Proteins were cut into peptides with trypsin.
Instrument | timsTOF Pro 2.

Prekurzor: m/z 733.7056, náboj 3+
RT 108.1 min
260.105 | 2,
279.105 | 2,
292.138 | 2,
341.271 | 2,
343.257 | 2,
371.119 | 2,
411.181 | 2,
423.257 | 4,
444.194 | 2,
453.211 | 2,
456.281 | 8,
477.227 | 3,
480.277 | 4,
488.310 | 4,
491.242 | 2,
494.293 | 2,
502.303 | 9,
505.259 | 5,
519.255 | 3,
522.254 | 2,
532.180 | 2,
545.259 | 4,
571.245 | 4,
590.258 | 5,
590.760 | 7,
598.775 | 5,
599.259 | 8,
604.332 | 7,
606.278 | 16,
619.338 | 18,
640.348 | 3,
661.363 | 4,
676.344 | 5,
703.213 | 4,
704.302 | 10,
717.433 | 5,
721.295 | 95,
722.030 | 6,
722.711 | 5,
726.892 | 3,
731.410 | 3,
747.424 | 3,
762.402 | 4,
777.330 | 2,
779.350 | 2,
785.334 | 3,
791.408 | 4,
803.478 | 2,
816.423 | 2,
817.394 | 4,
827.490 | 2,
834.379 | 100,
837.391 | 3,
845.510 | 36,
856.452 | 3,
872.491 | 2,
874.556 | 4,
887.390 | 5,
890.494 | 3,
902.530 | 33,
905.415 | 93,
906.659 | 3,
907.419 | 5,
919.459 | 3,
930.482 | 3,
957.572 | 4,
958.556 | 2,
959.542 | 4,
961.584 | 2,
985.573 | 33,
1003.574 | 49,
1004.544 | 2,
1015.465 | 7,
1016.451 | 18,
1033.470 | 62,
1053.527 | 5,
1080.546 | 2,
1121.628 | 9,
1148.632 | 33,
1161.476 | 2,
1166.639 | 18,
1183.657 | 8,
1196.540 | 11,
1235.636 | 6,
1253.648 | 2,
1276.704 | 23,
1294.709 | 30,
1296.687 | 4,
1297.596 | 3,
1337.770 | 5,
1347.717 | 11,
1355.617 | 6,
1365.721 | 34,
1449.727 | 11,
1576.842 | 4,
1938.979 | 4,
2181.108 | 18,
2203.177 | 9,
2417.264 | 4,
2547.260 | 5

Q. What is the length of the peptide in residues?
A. It has 19 residues.

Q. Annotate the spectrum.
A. 477.227 (y4); 606.278 (y5 +E); 721.295 (y6 +D); 834.379 (y7 +I); 905.415 (y8 +A); 453.211 (y8²⁺); 1033.470 (y9 +Q); 1196.540 (y10 +Y); 598.775 (y10²⁺); 1297.596 (y11 +T); 456.281 (b4); 619.338 (b5 +Y); 845.510 (b7 +IL); 423.257 (b7²⁺); 902.530 (b8 +G); 1003.574 (b9 +T); 1166.639 (b10 +Y); 1294.709 (b11 +Q); 1365.721 (b12 +A); 919.459 (b16²⁺); 1938.979 (b17 +T); 887.390 (y8-H2O); 1015.465 (y9-H2O); 1016.451 (y9-NH3); 590.258 (y10-NH3²⁺); 827.490 (b7-H2O); 985.573 (b9-H2O); 1148.632 (b10-H2O); 1276.704 (b11-H2O); 1347.717 (b12-H2O); 731.410 (b13-NH3²⁺); 1576.842 (b14-NH3); 505.259 (int(DYIL))

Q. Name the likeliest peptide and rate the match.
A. {"KLVDYILGTYQAIDEDTNK": "99%"}

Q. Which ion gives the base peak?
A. Ion: y7. m/z: 834.379. Corresponds to the last 7 residues (IDEDTNK), charge 1+.

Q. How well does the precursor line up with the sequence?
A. Since the calculated m/z is 733.7108, the error works out to -7.1 ppm.

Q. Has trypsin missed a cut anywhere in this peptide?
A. Cleavage did not occur after K1; the total is 1.

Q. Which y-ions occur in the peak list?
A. y4, y5, y6, y7, y8, y9, y10 and y11.